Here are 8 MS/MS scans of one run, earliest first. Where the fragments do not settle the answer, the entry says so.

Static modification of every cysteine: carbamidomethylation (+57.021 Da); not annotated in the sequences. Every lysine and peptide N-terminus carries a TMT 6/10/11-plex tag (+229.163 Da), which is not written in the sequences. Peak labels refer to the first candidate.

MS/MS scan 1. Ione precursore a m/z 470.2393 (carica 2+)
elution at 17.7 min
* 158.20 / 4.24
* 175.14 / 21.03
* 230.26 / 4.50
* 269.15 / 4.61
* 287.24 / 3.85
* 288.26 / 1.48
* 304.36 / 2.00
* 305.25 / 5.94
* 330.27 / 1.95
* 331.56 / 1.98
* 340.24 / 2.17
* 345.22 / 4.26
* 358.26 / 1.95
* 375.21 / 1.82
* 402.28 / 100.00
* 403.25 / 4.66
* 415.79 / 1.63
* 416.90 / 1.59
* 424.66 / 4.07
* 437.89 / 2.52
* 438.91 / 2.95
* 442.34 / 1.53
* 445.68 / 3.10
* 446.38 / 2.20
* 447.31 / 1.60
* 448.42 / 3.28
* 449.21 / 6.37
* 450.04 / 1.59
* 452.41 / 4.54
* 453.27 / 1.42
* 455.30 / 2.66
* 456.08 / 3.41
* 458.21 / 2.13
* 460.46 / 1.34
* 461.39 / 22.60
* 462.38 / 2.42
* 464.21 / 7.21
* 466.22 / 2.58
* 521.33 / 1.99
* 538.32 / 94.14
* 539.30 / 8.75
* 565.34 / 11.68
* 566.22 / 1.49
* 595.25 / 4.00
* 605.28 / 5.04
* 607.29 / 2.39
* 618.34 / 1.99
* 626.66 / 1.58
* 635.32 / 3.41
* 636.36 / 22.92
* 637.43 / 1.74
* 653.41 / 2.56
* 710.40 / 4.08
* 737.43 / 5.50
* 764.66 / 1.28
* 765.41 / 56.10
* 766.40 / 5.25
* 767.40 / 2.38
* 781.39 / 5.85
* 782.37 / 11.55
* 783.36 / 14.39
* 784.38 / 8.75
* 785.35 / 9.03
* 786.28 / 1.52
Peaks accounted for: no assignments
Proposed sequence: unassigned
Measured neutral mass: 938.464 Da

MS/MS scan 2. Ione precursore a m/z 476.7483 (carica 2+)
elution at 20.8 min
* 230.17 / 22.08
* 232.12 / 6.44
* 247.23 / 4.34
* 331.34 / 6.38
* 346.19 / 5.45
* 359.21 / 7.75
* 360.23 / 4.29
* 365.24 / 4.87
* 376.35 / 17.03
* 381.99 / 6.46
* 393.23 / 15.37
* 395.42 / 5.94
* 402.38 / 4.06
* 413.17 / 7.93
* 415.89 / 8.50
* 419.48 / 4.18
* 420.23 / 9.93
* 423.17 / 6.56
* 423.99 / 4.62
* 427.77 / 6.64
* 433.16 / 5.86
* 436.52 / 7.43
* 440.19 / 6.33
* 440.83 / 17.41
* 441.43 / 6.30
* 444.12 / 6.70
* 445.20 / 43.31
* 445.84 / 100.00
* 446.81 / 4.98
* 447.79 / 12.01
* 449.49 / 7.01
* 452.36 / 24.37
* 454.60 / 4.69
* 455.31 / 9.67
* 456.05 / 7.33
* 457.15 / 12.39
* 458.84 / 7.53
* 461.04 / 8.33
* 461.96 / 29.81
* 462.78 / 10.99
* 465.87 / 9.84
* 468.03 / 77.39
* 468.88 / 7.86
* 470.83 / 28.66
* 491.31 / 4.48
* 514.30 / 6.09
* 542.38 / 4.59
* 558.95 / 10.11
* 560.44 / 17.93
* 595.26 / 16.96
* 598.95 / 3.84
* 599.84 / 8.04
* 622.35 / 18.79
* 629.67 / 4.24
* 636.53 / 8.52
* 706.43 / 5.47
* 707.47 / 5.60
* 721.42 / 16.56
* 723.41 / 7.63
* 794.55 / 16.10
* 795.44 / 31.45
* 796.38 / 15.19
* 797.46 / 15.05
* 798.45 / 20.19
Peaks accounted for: no assignments
Proposed sequence: no confident match
Measured neutral mass: 951.482 Da

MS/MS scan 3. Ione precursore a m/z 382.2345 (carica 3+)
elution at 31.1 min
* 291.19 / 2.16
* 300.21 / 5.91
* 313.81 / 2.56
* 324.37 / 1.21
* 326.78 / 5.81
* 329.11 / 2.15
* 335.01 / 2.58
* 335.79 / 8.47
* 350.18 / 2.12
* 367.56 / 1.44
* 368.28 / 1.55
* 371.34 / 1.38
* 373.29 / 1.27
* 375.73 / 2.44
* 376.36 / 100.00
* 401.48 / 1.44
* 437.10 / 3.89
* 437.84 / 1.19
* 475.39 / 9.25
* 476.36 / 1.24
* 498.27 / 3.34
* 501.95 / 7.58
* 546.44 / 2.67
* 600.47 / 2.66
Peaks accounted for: no assignments
Proposed sequence: no confident match
Measured neutral mass: 1143.682 Da

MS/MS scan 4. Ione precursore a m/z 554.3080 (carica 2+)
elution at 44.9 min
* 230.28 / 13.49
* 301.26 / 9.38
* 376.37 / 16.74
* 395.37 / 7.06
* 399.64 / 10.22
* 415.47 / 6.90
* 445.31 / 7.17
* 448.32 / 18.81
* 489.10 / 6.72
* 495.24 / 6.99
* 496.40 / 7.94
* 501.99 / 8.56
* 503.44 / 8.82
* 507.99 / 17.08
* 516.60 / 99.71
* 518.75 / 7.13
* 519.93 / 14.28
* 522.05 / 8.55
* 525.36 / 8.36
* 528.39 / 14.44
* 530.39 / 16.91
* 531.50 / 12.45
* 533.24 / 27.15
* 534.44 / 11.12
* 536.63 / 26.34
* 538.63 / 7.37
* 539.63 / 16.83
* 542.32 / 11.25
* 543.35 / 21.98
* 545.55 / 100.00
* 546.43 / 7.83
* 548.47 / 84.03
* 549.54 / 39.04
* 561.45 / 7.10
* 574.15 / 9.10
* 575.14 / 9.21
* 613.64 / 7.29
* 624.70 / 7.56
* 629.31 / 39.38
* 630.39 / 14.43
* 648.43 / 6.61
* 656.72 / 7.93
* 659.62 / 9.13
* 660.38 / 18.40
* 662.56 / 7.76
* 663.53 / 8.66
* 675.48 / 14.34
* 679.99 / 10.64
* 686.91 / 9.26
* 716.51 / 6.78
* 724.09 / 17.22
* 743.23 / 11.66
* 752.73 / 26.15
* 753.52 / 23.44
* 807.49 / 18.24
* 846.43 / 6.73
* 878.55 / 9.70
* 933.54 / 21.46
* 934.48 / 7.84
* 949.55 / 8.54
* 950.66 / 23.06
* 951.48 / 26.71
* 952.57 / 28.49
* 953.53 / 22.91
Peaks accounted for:
ion	m/z
y6	660.38
y7	807.49
b1	301.26
b2	448.32
b3	561.45
b4	675.48
b6	846.43
b7	933.54
b3-H2O	543.35
prec-H2O(2+)	545.55
b7 M+1	934.48
Proposed sequence: AFLNNGSR (confidence 0.80)
Measured neutral mass: 1106.601 Da

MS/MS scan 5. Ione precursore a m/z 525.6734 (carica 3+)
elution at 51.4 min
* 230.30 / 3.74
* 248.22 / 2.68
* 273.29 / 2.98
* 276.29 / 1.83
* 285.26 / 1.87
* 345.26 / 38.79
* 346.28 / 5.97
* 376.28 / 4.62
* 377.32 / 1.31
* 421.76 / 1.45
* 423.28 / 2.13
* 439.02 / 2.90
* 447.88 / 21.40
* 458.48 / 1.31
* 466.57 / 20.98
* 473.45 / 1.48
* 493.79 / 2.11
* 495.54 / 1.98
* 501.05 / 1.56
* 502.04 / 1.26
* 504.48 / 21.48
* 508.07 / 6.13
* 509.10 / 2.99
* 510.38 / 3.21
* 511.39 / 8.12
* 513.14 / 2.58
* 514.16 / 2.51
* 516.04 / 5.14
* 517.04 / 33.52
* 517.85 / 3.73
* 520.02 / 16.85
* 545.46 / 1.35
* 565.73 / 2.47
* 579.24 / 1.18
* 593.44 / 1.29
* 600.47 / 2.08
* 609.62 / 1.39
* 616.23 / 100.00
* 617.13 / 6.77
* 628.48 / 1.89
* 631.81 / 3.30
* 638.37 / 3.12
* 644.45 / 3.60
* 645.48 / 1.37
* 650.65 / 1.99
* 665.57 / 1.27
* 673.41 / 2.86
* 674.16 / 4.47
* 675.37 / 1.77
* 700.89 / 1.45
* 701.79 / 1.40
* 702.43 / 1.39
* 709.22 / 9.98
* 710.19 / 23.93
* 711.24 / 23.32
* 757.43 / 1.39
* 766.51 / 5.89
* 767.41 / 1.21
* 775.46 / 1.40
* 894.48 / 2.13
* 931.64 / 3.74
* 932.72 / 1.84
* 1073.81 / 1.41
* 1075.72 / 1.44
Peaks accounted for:
ion	m/z
y1	376.28
y5(2+)	516.04
y7(2+)	616.23
b1	345.26
b7(2+)	600.47
a3	517.04
prec-H2O(3+)	520.02
y1 M+1	377.32
Proposed sequence: DISSKLPK (confidence 0.45)
Measured neutral mass: 1573.998 Da

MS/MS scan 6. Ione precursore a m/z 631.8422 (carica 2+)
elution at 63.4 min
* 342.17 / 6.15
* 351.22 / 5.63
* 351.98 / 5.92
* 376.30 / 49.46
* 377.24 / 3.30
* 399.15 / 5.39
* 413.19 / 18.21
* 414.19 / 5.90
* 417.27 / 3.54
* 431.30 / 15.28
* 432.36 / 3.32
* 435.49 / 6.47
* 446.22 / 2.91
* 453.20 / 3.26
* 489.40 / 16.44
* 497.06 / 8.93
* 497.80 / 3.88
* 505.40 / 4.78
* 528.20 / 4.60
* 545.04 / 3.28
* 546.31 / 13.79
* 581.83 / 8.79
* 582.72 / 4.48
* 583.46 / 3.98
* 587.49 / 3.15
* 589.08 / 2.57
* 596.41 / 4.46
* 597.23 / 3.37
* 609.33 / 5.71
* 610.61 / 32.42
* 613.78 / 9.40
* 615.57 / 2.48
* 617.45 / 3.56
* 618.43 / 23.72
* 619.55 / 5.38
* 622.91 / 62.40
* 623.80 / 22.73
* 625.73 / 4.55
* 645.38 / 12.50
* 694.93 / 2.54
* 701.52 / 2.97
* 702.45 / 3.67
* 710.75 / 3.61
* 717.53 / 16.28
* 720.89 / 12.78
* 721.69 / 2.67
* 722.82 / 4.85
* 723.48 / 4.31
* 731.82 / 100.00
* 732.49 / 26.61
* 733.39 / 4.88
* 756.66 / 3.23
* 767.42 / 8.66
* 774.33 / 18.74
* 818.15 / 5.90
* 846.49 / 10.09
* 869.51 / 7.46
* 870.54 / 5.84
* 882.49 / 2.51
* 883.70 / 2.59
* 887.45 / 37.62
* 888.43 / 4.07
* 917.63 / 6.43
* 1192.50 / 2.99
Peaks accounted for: no assignments
Proposed sequence: unknown
Measured neutral mass: 1261.670 Da

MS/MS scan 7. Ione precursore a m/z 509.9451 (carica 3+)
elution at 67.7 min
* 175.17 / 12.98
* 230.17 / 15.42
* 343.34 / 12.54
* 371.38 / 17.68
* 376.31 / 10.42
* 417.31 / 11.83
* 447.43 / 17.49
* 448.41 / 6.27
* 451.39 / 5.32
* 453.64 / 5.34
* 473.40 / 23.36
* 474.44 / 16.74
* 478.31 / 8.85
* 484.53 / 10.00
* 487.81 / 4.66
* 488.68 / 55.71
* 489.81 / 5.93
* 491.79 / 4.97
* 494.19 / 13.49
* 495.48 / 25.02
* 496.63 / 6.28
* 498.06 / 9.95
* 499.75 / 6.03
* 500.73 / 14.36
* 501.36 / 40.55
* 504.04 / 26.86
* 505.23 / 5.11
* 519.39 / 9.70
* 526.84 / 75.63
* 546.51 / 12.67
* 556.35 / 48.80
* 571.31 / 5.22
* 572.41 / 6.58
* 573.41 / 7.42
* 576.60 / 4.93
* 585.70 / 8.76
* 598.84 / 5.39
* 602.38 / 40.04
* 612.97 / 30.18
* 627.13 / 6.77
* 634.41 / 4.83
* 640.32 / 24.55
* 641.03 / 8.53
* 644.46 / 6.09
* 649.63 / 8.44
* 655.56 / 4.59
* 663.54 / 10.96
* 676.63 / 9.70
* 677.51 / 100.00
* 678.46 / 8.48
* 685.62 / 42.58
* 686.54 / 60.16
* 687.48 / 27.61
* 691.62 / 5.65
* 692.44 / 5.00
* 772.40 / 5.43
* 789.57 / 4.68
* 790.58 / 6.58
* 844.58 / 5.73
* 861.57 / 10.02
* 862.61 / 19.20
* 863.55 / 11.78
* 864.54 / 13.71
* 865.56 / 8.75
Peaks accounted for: no assignments
Proposed sequence: no reliable match
Measured neutral mass: 1526.813 Da

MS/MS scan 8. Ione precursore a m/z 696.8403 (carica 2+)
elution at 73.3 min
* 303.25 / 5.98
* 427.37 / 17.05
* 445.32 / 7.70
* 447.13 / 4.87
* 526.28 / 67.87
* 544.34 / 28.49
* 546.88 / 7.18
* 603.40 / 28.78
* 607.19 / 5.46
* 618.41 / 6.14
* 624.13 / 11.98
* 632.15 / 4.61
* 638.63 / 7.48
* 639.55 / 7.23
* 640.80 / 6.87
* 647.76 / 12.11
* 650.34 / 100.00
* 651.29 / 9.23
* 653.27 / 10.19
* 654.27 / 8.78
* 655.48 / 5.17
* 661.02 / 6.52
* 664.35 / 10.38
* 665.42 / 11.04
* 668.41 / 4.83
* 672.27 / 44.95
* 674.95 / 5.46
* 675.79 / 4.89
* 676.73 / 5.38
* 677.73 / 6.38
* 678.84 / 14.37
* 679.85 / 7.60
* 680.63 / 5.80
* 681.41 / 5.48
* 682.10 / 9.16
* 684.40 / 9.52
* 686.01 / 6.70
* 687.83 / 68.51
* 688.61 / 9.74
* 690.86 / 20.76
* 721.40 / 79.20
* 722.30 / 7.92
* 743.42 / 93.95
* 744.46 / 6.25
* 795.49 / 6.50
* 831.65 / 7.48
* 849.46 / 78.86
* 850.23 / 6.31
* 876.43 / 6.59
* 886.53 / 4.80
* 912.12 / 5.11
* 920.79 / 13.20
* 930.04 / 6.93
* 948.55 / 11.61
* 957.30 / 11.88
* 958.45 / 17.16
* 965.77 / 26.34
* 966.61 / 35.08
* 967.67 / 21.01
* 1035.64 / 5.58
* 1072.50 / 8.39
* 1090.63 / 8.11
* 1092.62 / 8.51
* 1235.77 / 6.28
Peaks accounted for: no assignments
Proposed sequence: none found
Measured neutral mass: 1391.666 Da

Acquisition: Sample species: Homo sapiens. Proteins were subjected to digestion with trypsin. Setup: Orbitrap Fusion Lumos, CID. Low-resolution MS/MS; allow 0.5 m/z on fragment masses.